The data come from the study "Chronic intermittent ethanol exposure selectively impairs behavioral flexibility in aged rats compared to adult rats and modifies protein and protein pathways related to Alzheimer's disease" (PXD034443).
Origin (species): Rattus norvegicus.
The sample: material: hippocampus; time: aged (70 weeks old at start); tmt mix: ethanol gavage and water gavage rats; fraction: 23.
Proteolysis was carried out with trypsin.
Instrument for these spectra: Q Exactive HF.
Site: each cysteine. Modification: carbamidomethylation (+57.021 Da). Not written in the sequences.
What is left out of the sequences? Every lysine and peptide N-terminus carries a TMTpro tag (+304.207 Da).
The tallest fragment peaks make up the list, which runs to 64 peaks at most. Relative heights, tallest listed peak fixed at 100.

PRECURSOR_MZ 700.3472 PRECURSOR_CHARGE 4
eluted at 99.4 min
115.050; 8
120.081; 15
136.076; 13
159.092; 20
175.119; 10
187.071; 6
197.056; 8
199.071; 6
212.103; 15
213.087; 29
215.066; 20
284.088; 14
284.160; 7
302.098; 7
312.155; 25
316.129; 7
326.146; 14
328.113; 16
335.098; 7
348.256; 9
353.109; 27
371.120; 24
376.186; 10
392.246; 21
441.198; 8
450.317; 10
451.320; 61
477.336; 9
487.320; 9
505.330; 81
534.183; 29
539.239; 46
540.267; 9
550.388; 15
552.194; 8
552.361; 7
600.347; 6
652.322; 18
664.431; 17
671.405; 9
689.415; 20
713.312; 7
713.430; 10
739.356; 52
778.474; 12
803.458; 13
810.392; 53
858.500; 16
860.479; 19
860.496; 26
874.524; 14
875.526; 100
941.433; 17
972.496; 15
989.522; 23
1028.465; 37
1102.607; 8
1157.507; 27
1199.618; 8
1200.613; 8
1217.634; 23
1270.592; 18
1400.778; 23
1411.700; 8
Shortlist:
- SLPSNGELDPDVLESMASLGCFR, 99%
Precursor mass error: +0.3 ppm
Explained intensity: 53%
Bond coverage: 17 of 22
Precursor neutral mass: 2797.360 Da
Peak labels:
* 120.081 = immonium F
* 175.119 = y1
* 187.071 = int GE
* 213.087 = int DP
* 312.155 = int PDV
* 328.113 = int DPD
* 392.246 = b1
* 441.198 = int LDPD
* 477.336 = a2
* 487.320 = b2-H2O
* 505.330 = b2
* 539.239 = y4
* 652.322 = y5
* 671.405 = b4-H2O
* 689.415 = b4
* 739.356 = y6
* 803.458 = b5
* 810.392 = y7
* 860.479 = b6
* 941.433 = y8
* 972.496 = b7-NH3
* 989.522 = b7
* 1028.465 = y9
* 1102.607 = b8
* 1157.507 = y10
* 1199.618 = b9-H2O
* 1200.613 = b9-NH3
* 1217.634 = b9
* 1270.592 = y11
* 1411.700 = b11-H2O